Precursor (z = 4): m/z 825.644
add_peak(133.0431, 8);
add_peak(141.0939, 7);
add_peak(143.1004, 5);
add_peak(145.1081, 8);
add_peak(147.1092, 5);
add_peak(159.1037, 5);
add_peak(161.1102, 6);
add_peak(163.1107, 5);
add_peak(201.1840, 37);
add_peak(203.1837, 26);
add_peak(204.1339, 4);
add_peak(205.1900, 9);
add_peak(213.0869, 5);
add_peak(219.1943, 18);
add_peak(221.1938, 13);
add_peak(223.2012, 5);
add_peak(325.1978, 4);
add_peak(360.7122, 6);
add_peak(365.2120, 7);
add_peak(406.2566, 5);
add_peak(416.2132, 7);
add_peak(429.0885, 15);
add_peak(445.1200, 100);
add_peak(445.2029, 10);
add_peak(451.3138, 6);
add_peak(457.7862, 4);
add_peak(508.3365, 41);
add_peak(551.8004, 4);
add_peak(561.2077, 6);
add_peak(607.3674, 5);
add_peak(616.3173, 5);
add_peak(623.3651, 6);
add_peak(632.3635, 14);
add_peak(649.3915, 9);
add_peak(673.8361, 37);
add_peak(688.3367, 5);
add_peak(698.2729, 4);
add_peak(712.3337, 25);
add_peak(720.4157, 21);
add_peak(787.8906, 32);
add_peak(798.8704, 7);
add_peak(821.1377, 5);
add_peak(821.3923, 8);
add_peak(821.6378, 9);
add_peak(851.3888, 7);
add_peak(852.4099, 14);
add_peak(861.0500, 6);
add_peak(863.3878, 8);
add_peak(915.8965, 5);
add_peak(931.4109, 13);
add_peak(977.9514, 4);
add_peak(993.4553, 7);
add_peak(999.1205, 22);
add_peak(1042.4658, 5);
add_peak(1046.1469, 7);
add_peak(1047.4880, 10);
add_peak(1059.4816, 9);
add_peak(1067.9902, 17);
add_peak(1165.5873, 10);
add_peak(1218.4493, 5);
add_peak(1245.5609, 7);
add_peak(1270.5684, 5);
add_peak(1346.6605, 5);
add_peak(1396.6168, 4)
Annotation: y2 508.3365, b9(2+) 673.8361, b11(2+) 787.8906, b15(3+) 712.3337, y4 720.4157, b15(2+) 1067.9902, b3-17 632.3635, b12(2+) 852.4099, b21(3+) 931.4109, y8 1165.5873, b3 649.3915, precursor-17(4+) M+1 821.6378, b15-17(2+) 1059.4816, y12(2+) 863.3878, precursor-17(4+) 821.3923, imm C(cam) 133.0431, b4-17(2+) 365.2120, y11(2+) 798.8704, y1 451.3138, y4(2+) 360.7122, y3 623.3651, internal DEC[Carbamidomethyl]R 561.2077, b9 1346.6605, b1 406.2566, b8(2+) 616.3173, precursor-18(4+) 821.1377, internal DP 213.0869, b7(2+) 551.8004, b3(2+) 325.1978, internal PPVC[Carbamidomethyl]ED 698.2729, b21(2+) 1396.6168
Proposed sequence: [iTRAQ8plex]-TSRPPVC[Carbamidomethyl]EDIDEC[Carbamidomethyl]RDPSTC[Carbamidomethyl]PDGK[iTRAQ8plex]
Assignment confidence: 99%
Alternative assignments: nothing close
Calculated monoisotopic mass: 3298.5478 Da
Explained intensity: 47%
Cleavages seen: 12 of 22
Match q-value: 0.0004
Neutral mass: 3298.547 Da

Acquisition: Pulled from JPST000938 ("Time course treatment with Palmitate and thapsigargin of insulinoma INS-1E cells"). Sample organism: Rattus rattus. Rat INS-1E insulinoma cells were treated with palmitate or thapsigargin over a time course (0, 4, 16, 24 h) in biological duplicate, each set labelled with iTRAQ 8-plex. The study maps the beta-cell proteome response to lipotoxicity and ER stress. Recorded for this sample: material: INS-1E insulinoma cells; strain: INS-1E. Proteins were subjected to digestion with trypsin. The instrument was LTQ Orbitrap Velos, and the fragmentation method was HCD.